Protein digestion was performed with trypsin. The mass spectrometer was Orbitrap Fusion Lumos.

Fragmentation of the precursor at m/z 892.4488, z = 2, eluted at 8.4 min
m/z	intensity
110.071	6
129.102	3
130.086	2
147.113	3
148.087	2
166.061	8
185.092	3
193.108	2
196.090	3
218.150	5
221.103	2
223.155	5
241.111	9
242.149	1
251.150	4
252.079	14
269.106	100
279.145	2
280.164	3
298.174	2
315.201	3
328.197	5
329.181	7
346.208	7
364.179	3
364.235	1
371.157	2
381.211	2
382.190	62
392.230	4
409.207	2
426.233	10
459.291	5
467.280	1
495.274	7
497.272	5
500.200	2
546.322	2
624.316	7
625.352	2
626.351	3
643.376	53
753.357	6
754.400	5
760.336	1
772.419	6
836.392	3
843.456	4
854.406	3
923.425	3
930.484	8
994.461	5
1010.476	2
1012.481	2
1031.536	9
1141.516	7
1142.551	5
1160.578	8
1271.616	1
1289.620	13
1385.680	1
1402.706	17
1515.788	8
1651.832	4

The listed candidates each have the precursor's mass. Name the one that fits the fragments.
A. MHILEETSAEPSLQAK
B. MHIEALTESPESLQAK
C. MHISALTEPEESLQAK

Answer A: MHILEETSAEPSLQAK. b and y ions matched to peaks: 22 for A, 11 for B and 10 for C.

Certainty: very high
Matched peaks: 110.071 -> H immonium; 129.102 -> y1-H2O; 130.086 -> y1-NH3; 147.113 -> y1; 185.092 -> internal PS; 218.150 -> y2; 223.155 -> internal HI-CO; 241.111 -> a2; 242.149 -> internal LQ; 251.150 -> internal HI; 269.106 -> b2; 280.164 -> internal PSL-H2O; 298.174 -> internal PSL; 328.197 -> y3-H2O; 329.181 -> y3-NH3; 346.208 -> y3; 364.179 -> b3-H2O; 364.235 -> internal HIL; 382.190 -> b3; 426.233 -> internal PSLQ; 459.291 -> y4; 467.280 -> a4; 495.274 -> b4; 497.272 -> internal PSLQA; 546.322 -> y5; 624.316 -> b5; 626.351 -> y6-NH3; 643.376 -> y6; 753.357 -> b6; 772.419 -> y7; 836.392 -> b7-H2O; 843.456 -> y8; 854.406 -> b7; 923.425 -> b8-H2O; 930.484 -> y9; 994.461 -> b9-H2O; 1012.481 -> b9; 1031.536 -> y10; 1141.516 -> b10; 1160.578 -> y11; 1271.616 -> y12-H2O; 1289.620 -> y12; 1385.680 -> y13-NH3; 1402.706 -> y13; 1515.788 -> y14